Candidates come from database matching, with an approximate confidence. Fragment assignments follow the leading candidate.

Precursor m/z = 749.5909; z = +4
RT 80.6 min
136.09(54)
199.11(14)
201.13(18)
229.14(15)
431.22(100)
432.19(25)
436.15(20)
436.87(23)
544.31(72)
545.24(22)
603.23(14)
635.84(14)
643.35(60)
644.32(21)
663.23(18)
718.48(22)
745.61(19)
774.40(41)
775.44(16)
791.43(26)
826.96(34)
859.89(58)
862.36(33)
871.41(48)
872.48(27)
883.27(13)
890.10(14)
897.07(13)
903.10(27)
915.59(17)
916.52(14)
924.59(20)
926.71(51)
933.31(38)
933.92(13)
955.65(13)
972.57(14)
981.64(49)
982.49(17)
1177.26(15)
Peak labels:
- 431.22: y4
- 544.31: y5 +L
- 643.35: y6 +V
- 774.40: y7 +M
- 871.41: y8 +P
- 436.15: y8^2+
- 883.27: b8
- 924.59: b16^2+
- 981.64: b17^2+ +N
- 1177.26: b20^2+ +YPM
- 890.10: y15-H2O^2+
- 915.59: b16-H2O^2+
- 972.57: b17-H2O^2+
- 955.65: y25^3+ or y16^2+
- 136.09: Y immonium
- 432.19: y4 M+1
- 545.24: y5 M+1
- 644.32: y6 M+1
- 775.44: y7 M+1
- 872.48: y8 M+1
Ranking:
- MGDTHQNVSDNEERFSNYPMVLGAQR, 90%
Mods: none
Theoretical neutral mass: 2994.3349 Da
Error: -0.1 ppm
Intensity explained: 58%
Protein: E3 ubiquitin-protein ligase TRIM21 (Trim21, Q3U7K7)
Position in protein: 307-332

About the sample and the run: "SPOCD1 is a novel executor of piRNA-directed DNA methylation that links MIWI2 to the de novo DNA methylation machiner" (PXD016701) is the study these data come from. The sample comes from Mus musculus. Conditions of this sample: material: foetal testis; time: embryonic day 16.5; genotype: Spocd1 HA-tagged (Spocd1HA/+); treatment: benzonase; extract: anti-HA immunoprecipitation. Digested with trypsin. Instrument and fragmentation method: Orbitrap Fusion Lumos, HCD. Fragment m/z values are accurate only to about 0.5.